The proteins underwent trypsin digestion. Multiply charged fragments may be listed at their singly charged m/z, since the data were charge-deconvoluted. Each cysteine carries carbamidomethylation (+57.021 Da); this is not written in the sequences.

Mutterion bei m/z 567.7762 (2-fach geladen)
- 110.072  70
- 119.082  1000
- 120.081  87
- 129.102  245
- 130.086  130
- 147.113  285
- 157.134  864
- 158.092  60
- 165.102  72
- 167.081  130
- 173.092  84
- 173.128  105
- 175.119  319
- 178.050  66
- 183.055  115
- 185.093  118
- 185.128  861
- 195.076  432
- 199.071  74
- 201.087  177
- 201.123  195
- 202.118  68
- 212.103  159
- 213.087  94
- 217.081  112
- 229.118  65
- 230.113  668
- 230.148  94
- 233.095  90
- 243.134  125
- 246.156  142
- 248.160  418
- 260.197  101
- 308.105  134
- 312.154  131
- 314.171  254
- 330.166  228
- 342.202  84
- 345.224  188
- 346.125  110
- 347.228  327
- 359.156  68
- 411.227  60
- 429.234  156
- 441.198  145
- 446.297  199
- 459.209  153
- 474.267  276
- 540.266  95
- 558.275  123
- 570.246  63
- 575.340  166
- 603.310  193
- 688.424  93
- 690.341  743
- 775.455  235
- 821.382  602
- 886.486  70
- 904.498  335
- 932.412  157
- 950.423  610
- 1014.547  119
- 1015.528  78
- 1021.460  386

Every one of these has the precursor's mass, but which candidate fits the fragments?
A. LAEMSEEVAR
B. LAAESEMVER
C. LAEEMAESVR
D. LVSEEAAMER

A, i.e. LAEMSEEVAR. Looking at matched b and y ions, we get 11 for A, 4 for B, 6 for C and 4 for D.

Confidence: 0.99
Fragment ions: 157.134 = a2 | 158.092 = y1-NH3 | 175.119 = y1 | 185.128 = b2 | 246.156 = y2 | 314.171 = b3 | 345.224 = y3 | 346.125 = internal SEE | 474.267 = y4 | 603.310 = y5 | 690.341 = y6 | 821.382 = y7 | 932.412 = y8-H2O | 950.423 = y8 | 1021.460 = y9